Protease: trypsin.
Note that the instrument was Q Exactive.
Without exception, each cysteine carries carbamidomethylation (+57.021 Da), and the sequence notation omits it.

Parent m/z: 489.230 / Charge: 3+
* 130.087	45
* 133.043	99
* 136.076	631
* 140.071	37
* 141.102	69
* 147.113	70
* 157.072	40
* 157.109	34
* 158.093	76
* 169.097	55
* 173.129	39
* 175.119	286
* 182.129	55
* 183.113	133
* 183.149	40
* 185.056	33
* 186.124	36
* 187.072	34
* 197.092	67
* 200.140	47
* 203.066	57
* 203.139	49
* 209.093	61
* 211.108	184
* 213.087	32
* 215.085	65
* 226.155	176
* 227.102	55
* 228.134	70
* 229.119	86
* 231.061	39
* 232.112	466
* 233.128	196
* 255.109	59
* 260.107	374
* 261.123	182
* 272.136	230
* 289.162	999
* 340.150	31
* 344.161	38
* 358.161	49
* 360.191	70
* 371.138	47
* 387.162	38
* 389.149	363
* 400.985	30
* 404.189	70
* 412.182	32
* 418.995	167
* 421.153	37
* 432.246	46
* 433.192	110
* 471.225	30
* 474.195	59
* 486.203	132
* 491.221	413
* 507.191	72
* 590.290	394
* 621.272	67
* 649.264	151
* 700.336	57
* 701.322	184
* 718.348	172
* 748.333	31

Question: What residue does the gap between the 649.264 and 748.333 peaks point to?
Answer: The residue mass of valine (V) is 99.068, which matches the gap of 99.069.

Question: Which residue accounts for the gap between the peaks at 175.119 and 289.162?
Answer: The step is 114.043; asparagine (N) has residue mass 114.043 and matches it.

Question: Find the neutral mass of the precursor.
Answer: Mass (neutral) 1464.668 Da, computed as (m/z − 1.00728) × 3.

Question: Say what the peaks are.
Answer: y1 +R (175.119), y2 +N (289.162), y3 +D (404.189), y4 +S (491.221), y5 +V (590.290), y6 +Q (718.348), b2 +CV (260.107), b3 +E (389.149), b4 +P (486.203), b5 +Y (649.264), b6 +V (748.333), y1-H2O (157.109), y1-NH3 (158.093), y2-NH3 (272.136), y3-NH3 (387.162), y4-NH3 (474.195), y6-H2O (700.336), y6-NH3 (701.322), b3-H2O (371.138), a1 (133.043), a2 (232.112), a5 (621.272), internal SD-H2O (185.056), internal VQ-CO (200.140), internal SD (203.066), internal EP-H2O (209.093), internal VE-H2O (211.108), internal EP (227.102), internal VQ (228.134), internal VE (229.119), internal PY-CO (233.128), internal PY (261.123), internal PYV (360.191), Imm-Y (136.076)

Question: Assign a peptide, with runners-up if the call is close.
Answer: CVEPYVQVSDNR
Match probability: 0.99